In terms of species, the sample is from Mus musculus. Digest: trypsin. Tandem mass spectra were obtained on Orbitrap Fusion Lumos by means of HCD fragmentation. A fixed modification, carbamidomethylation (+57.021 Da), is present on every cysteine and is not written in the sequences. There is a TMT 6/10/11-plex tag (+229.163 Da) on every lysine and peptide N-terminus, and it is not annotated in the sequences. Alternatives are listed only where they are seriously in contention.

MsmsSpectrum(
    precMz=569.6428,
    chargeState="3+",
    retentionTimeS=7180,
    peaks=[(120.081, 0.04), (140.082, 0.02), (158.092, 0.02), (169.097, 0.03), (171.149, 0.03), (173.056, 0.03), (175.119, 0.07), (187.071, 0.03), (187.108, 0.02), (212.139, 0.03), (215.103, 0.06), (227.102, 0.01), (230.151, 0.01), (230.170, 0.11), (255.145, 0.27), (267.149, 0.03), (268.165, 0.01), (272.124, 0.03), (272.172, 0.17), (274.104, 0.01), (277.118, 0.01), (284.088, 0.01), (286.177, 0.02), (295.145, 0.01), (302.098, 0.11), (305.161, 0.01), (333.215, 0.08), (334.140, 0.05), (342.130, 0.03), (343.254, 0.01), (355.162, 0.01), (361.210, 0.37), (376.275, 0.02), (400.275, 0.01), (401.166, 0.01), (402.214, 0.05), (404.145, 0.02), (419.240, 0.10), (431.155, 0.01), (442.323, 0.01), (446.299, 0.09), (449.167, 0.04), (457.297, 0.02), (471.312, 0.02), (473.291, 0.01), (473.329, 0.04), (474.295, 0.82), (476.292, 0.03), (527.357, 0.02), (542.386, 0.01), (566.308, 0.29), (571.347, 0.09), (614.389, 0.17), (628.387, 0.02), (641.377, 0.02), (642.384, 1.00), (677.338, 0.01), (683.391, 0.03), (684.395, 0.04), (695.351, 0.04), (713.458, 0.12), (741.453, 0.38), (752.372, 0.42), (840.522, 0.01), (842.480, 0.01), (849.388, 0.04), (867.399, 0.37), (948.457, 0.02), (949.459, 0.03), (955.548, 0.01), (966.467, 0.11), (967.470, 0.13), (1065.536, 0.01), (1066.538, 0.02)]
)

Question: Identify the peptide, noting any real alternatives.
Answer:
- MIPAVVDGEFFPR	99%

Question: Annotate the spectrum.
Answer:
120.081: F immonium
158.092: y(1)-NH3+
169.097: int(PA)
173.056: int(DG)
175.119: y(1)+
187.071: int(GE)
187.108: int(VD-CO)
215.103: int(VD)
230.170: tag ion
255.145: y(2)-NH3+
267.149: int(FF-CO)
268.165: int(PAV)
272.124: int(VDG)
272.172: y(2)+
277.118: int(EF)
284.088: int(DGE-H2O)
295.145: int(FF)
302.098: int(DGE)
333.215: a(1)+
334.140: int(GEF)
361.210: b(1)+
401.166: int(VDGE)
402.214: y(3)-NH3+
419.240: y(3)+
446.299: a(2)+
449.167: int(DGEF)
474.295: b(2)+
566.308: y(4)+
571.347: b(3)+
614.389: a(4)+
642.384: b(4)+
677.338: y(5)-H2O+
695.351: y(5)+
713.458: a(5)+
741.453: b(5)+
752.372: y(6)+
840.522: b(6)+
849.388: y(7)-H2O+
867.399: y(7)+
948.457: y(8)-H2O+
955.548: b(7)+
966.467: y(8)+
967.470: y(8)+ isotope
1065.536: y(9)+
1066.538: y(9)+ isotope